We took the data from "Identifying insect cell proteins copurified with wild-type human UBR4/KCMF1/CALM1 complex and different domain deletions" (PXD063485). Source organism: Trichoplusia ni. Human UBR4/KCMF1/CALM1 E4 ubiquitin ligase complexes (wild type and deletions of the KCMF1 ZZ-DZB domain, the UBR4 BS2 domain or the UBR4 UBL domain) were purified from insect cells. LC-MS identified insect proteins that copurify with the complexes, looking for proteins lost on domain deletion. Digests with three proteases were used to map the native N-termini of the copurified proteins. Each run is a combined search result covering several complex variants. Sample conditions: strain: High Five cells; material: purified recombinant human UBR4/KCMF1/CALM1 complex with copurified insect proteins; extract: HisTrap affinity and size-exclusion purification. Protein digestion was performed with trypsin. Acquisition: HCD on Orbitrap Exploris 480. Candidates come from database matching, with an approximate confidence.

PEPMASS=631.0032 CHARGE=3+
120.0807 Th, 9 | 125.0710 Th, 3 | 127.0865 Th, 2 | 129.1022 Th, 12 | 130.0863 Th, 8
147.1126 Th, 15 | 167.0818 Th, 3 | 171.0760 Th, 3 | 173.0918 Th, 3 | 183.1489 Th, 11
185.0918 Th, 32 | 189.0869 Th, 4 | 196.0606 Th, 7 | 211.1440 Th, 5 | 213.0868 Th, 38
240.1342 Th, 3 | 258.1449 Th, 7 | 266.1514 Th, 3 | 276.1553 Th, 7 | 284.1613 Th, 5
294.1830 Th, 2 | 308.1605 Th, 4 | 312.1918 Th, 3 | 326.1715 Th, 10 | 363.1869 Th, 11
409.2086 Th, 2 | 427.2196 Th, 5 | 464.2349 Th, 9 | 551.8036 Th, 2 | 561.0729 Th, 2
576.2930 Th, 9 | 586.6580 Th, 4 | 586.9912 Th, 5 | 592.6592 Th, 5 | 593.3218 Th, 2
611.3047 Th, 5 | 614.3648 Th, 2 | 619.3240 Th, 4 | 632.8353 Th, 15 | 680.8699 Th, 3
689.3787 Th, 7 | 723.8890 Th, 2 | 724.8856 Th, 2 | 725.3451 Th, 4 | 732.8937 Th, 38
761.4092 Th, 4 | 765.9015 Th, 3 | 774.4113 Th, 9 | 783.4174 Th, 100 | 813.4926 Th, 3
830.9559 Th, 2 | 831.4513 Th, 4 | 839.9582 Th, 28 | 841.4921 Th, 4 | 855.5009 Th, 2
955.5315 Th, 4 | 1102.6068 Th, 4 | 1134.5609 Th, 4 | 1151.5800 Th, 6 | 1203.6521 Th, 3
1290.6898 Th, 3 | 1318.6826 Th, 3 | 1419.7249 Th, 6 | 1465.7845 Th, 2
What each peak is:
y1: 147.1126
y2: 276.1553
y3: 363.1869
y4: 464.2349
y5: 611.3047
y6: 725.3451
y10: 1151.5800
y10++: 576.2930
y11++: 632.8353
y12++: 689.3787
y13++: 732.8937
y14++: 783.4174
y15++: 839.9582
y16+++: 592.6592
b2: 213.0868
b3: 326.1715
b4: 427.2196
y1-H2O: 129.1022
y1-NH3: 130.0863
y2-H2O: 258.1449
y3-H2O++: 173.0918
y10-NH3: 1134.5609
y12-NH3++: 680.8699
y13-H2O++: 723.8890
y14-H2O++: 774.4113
y15-H2O++: 830.9559
y15-NH3++: 831.4513
b3-H2O: 308.1605
b4-H2O: 409.2086
a2: 185.0918
int(TS-H2O): 171.0760
int(PI-CO): 183.1489
int(TS): 189.0869
int(PI): 211.1440
int(PIT-H2O): 294.1830
int(PIT): 312.1918
immonium F: 120.0807
Best candidate: DPITSLLGRNVNFTSEK (0.99)
Molecular formula: C82H135N23O28
Monoisotopic mass: 1889.9847 Da
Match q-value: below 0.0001
Protein: G patch domain-containing protein 1 homolog (LOC113494288, A0A7E5VJJ0)
Position in protein: 419-435
Taxon: Trichoplusia ni